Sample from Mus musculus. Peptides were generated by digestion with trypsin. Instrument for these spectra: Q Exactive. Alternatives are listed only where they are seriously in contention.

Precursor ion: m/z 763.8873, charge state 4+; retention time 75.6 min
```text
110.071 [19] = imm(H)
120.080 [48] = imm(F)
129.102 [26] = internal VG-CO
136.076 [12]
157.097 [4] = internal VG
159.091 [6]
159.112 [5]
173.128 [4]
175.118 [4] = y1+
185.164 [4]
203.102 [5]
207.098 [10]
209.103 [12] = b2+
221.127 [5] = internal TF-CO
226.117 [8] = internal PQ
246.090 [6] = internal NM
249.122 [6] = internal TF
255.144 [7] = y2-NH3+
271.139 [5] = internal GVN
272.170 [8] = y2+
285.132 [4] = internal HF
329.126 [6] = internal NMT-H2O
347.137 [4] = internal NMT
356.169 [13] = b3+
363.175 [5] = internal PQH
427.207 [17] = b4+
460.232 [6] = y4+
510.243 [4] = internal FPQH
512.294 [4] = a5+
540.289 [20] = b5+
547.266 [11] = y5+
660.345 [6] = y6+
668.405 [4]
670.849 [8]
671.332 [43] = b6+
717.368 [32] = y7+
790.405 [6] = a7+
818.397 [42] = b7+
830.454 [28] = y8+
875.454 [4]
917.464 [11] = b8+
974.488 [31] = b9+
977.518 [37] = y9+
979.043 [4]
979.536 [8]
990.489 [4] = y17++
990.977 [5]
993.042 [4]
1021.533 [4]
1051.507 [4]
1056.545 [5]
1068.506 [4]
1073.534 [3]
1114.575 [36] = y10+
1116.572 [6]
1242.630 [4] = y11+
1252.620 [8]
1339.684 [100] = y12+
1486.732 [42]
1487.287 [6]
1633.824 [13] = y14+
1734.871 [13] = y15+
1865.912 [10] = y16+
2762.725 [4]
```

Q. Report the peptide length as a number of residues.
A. 27 residues in total.

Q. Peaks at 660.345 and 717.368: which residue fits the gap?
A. The gap comes to 57.023. The residue that fits is glycine (G), residue mass 57.021.

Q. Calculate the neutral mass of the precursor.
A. Subtract 1.00728 from the m/z and multiply the result by 4: 3051.520 Da.

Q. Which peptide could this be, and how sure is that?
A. AHFAIMFVGVNMTFFPQHFLGLSGMPR (high)

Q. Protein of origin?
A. Cytochrome c oxidase subunit 1 (Mtco1, P00397), residues 412 to 438 (shared; other genes: 2).

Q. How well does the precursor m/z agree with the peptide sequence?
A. Error in ppm: +4.2 (calculated m/z 763.8841).

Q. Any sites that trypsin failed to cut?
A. Missed cleavages: none.

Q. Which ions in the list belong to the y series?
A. y1, y2, y4, y5, y6, y7, y8, y9, y10, y11, y12, y14, y15, y16 and y17.